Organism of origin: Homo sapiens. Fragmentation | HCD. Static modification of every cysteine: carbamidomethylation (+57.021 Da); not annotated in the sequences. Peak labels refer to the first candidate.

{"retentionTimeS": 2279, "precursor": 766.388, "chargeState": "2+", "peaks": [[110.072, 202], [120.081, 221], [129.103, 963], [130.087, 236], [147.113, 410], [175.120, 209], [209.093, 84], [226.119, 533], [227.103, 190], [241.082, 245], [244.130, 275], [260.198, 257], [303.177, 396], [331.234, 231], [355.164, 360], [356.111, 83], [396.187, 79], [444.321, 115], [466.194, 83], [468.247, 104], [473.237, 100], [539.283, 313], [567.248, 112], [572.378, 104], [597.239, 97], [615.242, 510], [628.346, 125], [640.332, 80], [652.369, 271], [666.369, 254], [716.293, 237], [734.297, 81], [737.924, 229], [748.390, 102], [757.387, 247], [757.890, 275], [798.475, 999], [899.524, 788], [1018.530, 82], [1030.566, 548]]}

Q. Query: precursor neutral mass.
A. Using (m/z − 1.00728) × 2, the mass is 1530.761 Da.

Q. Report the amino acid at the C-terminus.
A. Lysine, symbol K.

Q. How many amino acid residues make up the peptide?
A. 13 amino acid residues.

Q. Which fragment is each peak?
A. [(147.113, "y1"), (260.198, "y2"), (331.234, "y3"), (444.321, "y4"), (572.378, "y5"), (798.475, "y7"), (899.524, "y8"), (1030.566, "y9"), (129.103, "y1-18"), (130.087, "y1-17"), (628.346, "y11-18(2+)"), (241.082, "b2-18"), (356.111, "b3-18"), (615.242, "b5-18"), (716.293, "b6-18"), (757.387, "parent-18(2+)"), (209.093, "internal PE-18"), (227.103, "internal PE"), (244.130, "internal DK"), (355.164, "internal PEQ"), (468.247, "internal PEQL"), (539.283, "internal PEQLA"), (652.369, "internal PEQLAI"), (757.890, "parent-18(2+) isotope")]

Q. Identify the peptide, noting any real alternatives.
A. EEDKMTPEQLAIK, 0.99

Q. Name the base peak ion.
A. Assignment for m/z 798.475: y7, i.e. the last 7 residues (PEQLAIK), charge 1+.

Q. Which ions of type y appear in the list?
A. y1, y2, y3, y4, y5, y7, y8 and y9.